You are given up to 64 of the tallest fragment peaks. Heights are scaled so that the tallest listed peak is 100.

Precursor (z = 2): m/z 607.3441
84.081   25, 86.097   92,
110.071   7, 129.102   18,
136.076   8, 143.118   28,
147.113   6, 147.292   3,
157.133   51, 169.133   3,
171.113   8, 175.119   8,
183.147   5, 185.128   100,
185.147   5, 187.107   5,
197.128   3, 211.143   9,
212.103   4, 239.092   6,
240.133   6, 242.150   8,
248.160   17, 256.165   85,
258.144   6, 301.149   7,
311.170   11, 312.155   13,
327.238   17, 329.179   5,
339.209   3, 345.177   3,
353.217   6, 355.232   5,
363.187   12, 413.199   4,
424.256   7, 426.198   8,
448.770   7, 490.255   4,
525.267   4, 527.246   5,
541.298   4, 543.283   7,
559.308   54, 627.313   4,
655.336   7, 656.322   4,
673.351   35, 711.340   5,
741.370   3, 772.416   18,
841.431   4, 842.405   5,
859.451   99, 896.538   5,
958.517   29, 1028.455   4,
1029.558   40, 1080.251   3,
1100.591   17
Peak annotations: 147.113 -> y1 +K, 248.160 -> y2 +T, 363.187 -> y3 +D, 559.308 -> y5 +PV, 673.351 -> y6 +N, 772.416 -> y7 +V, 859.451 -> y8 +S, 958.517 -> y9 +V, 1029.558 -> y10 +A, 1100.591 -> y11 +A, 185.128 -> b2 +IA, 256.165 -> b3 +A, 355.232 -> b4 +V, 129.102 -> y1-H2O, 345.177 -> y3-H2O, 541.298 -> y5-H2O, 655.336 -> y6-H2O, 656.322 -> y6-NH3, 424.256 -> b5-H2O, 157.133 -> a2, 327.238 -> a4, 143.118 -> AV-CO internal, 169.133 -> PV-CO internal, 171.113 -> AV internal, 187.107 -> VS internal, 197.128 -> PV internal, 212.103 -> NP internal, 240.133 -> AVS-H2O internal, 242.150 -> AAV internal, 258.144 -> AVS internal, 301.149 -> SVN internal, 311.170 -> VNP internal, 312.155 -> PVD internal, 329.179 -> AAVS internal, 413.199 -> PVDT internal, 426.198 -> NPVD internal, 84.081 -> imm. K-NH3, 86.097 -> imm. L/I
Putative IDs:
1. IAAVSVNPVDTK (0.99)
Calculated mass: 1212.6714 Da; Backbone bonds with an ion: 10 of 11; Neutral mass: 1212.674 Da; Order not fixed by the main ion series: P8-V9

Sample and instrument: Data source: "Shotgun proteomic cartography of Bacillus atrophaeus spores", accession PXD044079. Organism(s): Bacillus atrophaeus ATCC 9372. Sample details: strain: ATCC 9372; material: spores; extract: SDS-PAGE single band, trypsin digest. Digested with trypsin. These spectra were measured on Q Exactive HF.